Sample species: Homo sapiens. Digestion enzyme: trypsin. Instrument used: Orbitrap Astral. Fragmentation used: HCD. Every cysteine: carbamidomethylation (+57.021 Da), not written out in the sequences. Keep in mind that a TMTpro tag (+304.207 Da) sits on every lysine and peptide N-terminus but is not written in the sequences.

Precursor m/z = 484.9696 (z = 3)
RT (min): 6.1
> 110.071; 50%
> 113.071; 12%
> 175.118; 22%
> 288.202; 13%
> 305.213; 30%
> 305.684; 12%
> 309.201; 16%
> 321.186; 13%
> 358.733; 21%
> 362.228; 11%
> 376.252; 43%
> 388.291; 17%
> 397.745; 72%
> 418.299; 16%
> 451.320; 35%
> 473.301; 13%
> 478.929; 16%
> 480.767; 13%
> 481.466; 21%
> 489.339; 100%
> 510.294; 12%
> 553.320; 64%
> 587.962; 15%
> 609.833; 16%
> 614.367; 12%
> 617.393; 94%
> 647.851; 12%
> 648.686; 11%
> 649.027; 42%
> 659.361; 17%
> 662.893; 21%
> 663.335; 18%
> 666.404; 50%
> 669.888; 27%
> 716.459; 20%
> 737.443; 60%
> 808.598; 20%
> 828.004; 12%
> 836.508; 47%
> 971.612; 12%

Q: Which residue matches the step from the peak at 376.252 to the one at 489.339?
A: The residue mass of leucine or isoleucine (L/I) is 113.084, which matches the gap of 113.087.

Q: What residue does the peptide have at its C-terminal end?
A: Arginine, written R.

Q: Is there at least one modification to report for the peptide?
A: None to report.

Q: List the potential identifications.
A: ALQVALGAHLR, confident, 99%

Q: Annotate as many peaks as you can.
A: 489.339: b2+, 617.393: b3+, 553.320: y5+, 737.443: y7+, 110.071: imm. H, 666.404: y6+, 836.508: y8+, 376.252: b1+, 305.213: whole tag, 175.118: y1+, 716.459: b4+, 288.202: y2+

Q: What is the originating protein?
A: 5-taurinomethyluridine-[tRNA] synthase subunit GTPB3, mitochondrial (GTPBP3, Q969Y2), residues 228 to 238.